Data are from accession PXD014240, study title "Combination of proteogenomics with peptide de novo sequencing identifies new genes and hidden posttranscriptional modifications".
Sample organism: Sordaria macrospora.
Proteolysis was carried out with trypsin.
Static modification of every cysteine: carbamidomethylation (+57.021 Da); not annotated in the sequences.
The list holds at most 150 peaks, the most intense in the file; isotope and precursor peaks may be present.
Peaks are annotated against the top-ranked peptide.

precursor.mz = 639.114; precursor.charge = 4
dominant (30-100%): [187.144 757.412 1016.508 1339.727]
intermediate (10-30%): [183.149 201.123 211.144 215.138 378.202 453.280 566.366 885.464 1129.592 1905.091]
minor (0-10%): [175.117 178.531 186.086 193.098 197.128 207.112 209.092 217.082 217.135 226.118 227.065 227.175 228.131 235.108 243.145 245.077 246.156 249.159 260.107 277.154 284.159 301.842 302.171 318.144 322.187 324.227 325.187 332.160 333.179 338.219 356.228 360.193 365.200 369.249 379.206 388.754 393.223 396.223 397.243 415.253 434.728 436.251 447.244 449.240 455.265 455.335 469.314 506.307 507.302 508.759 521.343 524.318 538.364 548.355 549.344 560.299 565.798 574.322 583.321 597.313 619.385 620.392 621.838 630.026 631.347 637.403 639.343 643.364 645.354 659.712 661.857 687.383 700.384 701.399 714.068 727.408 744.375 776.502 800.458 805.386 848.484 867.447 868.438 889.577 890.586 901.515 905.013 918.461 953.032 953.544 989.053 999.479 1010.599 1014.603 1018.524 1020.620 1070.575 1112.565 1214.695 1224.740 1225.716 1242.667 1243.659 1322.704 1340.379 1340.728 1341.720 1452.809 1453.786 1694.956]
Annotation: y1 175.117 | y2 246.156 | y3 393.223 | y4 506.307 | y5 643.364 | y5++ 322.187 | y6 700.384 | y7 757.412 | y8 885.464 | y9 1016.508 | y9++ 508.759 | y10 1129.592 | y11 1242.667 | y11++ 621.838 | y12 1339.727 | y12+++ 447.244 | y13 1452.809 | y15 1694.956 | y17 1905.091 | y17++ 953.032 | b2 201.123 | b3 302.171 | b4 415.253 | b11 1214.695 | y8-NH3 868.438 | y8-NH3++ 434.728 | y9-NH3 999.479 | y10-NH3 1112.565 | y12-NH3 1322.704 | y12-NH3++ 661.857 | b3-H2O 284.159 | b4-H2O 397.243 | b5-H2O 560.299 | b6-H2O 631.347 | int PL-CO 183.149 | int QG 186.086 | int TL-CO 187.144 | int TL-H2O 197.128 | int YA-CO 207.112 | int PL 211.144 | int TL 215.138 | int LL 227.175 | int YA 235.108 | int NK 243.145 | int LY-CO 249.159 | int MQ 260.107 | int LY 277.154 | int IPL 324.227 | int PLN 325.187 | int YAP 332.160 | int LNK 356.228 | int TLY-H2O 360.193 | int TLY 378.202 | int APLN 396.223 | int TLYA 449.240 | int PLNK 453.280 | int PLLM 455.265 | int LNKI 469.314 | int PLNKI 566.366 | int TLY iso1 379.206 | y11 iso1 1243.659 | y12 iso1 1340.728
Candidates, best first:
* TVTLYAPLNKIPLLMQGGHIFAR, probability 0.99
Modified residues: none | Molecular formula: C119H193N31O29S | Theoretical neutral mass: 2552.4301 Da | Share of listed intensity explained: 82% | Backbone bonds with an ion: 18 of 22 | Measured neutral mass: 2552.427 Da